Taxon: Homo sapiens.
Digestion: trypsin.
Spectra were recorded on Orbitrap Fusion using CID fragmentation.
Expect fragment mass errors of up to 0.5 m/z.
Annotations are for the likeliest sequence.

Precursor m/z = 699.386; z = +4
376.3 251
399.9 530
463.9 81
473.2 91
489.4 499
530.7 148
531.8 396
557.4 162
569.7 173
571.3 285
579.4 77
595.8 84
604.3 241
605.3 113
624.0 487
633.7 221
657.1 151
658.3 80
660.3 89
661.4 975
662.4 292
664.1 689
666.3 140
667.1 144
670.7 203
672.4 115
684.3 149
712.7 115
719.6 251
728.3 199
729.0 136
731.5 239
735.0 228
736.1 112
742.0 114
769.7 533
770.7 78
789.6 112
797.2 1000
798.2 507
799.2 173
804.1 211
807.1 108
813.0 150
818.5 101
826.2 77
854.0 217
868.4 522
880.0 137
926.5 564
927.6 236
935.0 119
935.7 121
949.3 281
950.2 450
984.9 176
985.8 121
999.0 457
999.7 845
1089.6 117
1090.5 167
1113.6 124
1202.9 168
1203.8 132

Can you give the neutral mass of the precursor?
In daltons, 2793.515, from (m/z − 1.00728) × 4.

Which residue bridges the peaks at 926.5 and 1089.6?
gap=163.1; residue=tyrosine (Y); residue mass=163.1

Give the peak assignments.
376.3 y1; 489.4 y2; 604.3 y3; 661.4 y4; 399.9 y5 2+; 664.1 y9 2+; 728.3 y10 2+; 797.2 y11 2+; 531.8 y11 3+; 935.0 y13 2+; 624.0 y13 3+; 999.7 y14 2+; 571.3 b3; 684.3 b4; 926.5 b6; 1089.6 b7; 1202.9 b8; 670.7 b9 2+; 735.0 b10 2+; 868.4 b12 2+; 579.4 b12 3+; 949.3 b13 2+; 999.0 b14 2+; 769.7 b17 3+; 666.3 b4-H2O or b14 3+; 605.3 y3 isotope; 662.4 y4 isotope; 927.6 b6 isotope; 1203.8 b8 isotope

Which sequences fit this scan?
#1 (tmt)-ILDILEYIHEHEYVHGDIK(tmt), 99%

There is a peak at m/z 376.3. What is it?
For m/z 376.3, the assignment is y1: the last residue (K), charge 1+.